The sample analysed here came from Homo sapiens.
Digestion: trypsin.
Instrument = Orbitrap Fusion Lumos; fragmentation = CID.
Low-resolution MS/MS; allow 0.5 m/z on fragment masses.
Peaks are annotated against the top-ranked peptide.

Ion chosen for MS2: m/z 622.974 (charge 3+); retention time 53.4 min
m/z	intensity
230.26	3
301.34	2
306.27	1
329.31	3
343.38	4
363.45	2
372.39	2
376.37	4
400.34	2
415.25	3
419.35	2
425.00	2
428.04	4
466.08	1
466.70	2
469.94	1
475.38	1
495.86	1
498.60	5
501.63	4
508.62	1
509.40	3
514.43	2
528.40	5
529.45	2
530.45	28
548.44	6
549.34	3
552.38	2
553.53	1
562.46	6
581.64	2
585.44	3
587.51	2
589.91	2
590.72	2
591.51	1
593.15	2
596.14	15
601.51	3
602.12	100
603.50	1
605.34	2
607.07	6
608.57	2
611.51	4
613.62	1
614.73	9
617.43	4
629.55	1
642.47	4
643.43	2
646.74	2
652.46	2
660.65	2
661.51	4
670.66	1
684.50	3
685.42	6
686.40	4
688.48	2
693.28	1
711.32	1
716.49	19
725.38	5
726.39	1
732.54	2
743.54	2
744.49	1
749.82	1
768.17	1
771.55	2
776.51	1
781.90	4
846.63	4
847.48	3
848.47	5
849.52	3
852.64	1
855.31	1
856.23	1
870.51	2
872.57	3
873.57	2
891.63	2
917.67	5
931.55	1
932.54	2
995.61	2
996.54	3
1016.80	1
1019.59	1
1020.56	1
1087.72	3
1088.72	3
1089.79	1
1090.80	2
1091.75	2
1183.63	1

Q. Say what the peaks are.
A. 415.25 = b2, 419.35 = y3, 528.40 = b3, 529.45 = b3 isotope, 530.45 = y4-18, 548.44 = y4, 549.34 = y4 isotope, 642.47 = b4, 685.42 = y5, 848.47 = y6, 849.52 = y6 isotope, 872.57 = b6, 995.61 = y7

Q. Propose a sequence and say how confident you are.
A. (tmt)-NAINTEM(ox)YHEIMR
Confidence: confident

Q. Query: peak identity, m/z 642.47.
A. m/z 642.47 is due to b4, that is, the first 4 residues (NAIN), charge 1+.

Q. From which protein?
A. Enoyl-CoA delta isomerase 2 (ECI2, O75521), residues 162 to 174.

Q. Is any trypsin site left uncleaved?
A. No.

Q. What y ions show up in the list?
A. y3, y4, y5, y6 and y7.